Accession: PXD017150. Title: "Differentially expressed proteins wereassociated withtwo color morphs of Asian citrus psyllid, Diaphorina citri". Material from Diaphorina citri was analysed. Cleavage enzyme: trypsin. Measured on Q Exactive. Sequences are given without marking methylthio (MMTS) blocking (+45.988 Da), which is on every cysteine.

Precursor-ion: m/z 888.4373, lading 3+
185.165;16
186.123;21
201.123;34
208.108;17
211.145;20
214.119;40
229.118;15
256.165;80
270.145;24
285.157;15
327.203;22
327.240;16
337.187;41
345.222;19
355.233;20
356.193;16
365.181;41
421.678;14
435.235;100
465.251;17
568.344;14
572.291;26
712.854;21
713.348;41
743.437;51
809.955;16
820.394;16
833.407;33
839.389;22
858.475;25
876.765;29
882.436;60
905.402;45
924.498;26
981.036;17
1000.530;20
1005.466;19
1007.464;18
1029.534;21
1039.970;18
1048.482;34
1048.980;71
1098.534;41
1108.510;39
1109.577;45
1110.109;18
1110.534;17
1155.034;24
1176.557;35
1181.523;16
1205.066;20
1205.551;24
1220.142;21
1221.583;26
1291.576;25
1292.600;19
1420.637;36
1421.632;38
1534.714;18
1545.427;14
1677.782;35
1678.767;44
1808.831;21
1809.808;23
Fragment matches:
- b3, 256.17
- int. IVN, 327.20
- a4, 327.24
- b4, 355.23
- y3, 435.24
- b6, 568.34
- y4, 572.29
- y7, 833.41
- y15 2+, 839.39
- p-H2O 3+, 882.44
- y19-NH3 2+, 1039.97
- y19 2+, 1048.48
- y19 2+ iso1, 1048.98
- y21 2+, 1155.03
- y10, 1176.56
- y11, 1291.58
- y12, 1420.64
- y12 iso1, 1421.63
- y15, 1677.78
- y16, 1808.83
Candidate: AAIVNVSSIMGSIEDNTQGGFHPYR (probable)
Modifications: none
Theoretical neutral mass: 2662.2809 Da
Mass error: +3.4 ppm
Share of listed intensity explained: 40%
Bonds covered: 11 of 24
Residues the ladder does not order: A1-I3, N5-V6, S7-I9, G11-I13, N16-Q18, G19-F21, P23-R25